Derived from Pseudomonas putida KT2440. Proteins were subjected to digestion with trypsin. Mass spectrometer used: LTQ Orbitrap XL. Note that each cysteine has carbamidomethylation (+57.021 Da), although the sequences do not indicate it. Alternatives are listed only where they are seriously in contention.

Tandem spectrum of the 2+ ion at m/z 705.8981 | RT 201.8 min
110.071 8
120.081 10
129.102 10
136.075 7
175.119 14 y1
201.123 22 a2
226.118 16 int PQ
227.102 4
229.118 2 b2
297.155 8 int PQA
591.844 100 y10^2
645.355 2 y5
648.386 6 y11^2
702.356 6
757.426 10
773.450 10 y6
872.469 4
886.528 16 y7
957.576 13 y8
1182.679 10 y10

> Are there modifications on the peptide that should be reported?
No reportable modification.

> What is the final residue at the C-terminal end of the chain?
Arginine [R].

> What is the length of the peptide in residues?
It contains 12 residues.

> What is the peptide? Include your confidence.
DLPQALKEVLER (0.99)

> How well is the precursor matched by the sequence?
theoretical_mz=705.9012; error=-4.4 ppm.

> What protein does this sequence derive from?
Citrate synthase (prpC, Q88KF5), residues 78 to 89.

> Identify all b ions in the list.
b2.

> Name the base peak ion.
The identity of the m/z 591.844 peak is y10^2: the last 10 residues (PQALKEVLER), charge 2+.